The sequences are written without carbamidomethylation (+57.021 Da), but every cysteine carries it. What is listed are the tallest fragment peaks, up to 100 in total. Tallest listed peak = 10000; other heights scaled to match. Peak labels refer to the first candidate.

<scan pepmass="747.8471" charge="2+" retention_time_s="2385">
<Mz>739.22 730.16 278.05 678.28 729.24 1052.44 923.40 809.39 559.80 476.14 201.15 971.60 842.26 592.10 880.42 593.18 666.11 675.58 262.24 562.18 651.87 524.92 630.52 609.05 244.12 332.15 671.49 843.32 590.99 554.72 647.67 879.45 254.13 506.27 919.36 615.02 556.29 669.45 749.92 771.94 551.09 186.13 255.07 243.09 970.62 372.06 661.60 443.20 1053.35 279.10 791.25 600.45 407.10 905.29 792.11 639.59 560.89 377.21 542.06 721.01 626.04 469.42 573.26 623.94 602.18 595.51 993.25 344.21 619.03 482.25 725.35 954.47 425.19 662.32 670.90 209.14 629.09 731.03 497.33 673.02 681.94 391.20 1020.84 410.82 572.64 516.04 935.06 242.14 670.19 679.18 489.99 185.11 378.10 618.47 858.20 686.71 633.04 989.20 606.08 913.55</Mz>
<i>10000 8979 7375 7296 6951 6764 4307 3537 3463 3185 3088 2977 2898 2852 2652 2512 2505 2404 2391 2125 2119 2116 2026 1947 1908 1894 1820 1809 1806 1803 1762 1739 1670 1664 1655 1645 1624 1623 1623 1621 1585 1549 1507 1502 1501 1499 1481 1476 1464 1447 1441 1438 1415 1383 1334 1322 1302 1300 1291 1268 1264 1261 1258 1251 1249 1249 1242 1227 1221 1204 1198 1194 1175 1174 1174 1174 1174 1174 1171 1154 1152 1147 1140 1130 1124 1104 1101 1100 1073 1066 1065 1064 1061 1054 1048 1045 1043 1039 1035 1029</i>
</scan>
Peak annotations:
* 262.24 = y2
* 476.14 = y4
* 678.28 = y6
* 809.39 = y7
* 923.40 = y8
* 1052.44 = y9
* 201.15 = b2
* 443.20 = b5
* 244.12 = y2-18
* 573.26 = y5-18
* 425.19 = b5-18
* 739.22 = p-18(2+)
* 679.18 = y6 M+1
* 1053.35 = y9 M+1
Rank 1: SLGGQENMSDTLSR
Chance of being right: 99%
Chemical formula: C58H99N19O25S | Theoretical neutral mass: 1493.6780 Da | Intensity explained: 25% | Bond coverage: 7 of 13 | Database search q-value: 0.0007 | Source protein: Methionine synthase reductase (Mtrr, Q8C1A3) | Position in protein: 156-169 | Observed mass: 1493.680 Da | Residues whose order the peaks leave open: S1-L2, G3-Q5, S9-D10, T11-L12, S13-R14

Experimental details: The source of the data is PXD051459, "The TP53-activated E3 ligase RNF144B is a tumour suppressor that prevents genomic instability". Source species: Mus musculus. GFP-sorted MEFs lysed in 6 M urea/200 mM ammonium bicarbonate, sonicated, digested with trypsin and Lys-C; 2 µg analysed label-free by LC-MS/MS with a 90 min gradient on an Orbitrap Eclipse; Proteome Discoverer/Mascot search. Sample details: material: oncogene-expressing (E1A, HRas G12V) mouse embryonic fibroblasts; genotype: Rnf144b knockdown (shRNA); medium: DMEM with 10% FBS. Proteins were proteolysed with trypsin. The peptide ions were fragmented by HCD; the mass spectrometer was Orbitrap Eclipse. Fragment tolerance: 0.5 m/z.